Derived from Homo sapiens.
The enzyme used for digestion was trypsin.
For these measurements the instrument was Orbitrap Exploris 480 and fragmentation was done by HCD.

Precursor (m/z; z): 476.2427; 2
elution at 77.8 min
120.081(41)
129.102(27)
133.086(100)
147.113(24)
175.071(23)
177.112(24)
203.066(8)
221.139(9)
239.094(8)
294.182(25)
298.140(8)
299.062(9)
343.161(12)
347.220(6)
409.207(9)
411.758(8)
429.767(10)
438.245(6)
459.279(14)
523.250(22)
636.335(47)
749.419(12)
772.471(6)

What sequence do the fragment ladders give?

The 2+ precursor ion, m/z 476.2427, has neutral mass 950.471 Da.

Take water plus a proton (19.018) as the start and read the y series from the C-terminus:
y1 147.113: +128.095 = K
y2 294.182: +147.069 = F
y3 409.207: +115.025 = D
y4 523.250: +114.043 = N
y5 636.335: +113.085 = L/I
y6 749.419: +113.084 = L/I
Last y ion to whole peptide (MH+): 202.06 = possibly A + M, or C + V, or D + S (order not shown)

What the steps support is [gap 202.06]LLNDFK; they leave the rest open. L is written for L/I.

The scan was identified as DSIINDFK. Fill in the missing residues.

The gap of 202.06 is DS, calculated 202.059.
The whole peptide comes to 950.471 Da, against 950.471 measured.

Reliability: confident, 99%
Marked peaks: 147.113 [y1 +K], 294.182 [y2 +F], 409.207 [y3 +D], 523.250 [y4 +N], 636.335 [y5 +I], 749.419 [y6 +I], 203.066 [b2 +DS], 129.102 [y1-H2O], 298.140 [b3-H2O], 175.071 [a2], 343.161 [int IND], 120.081 [Imm-F]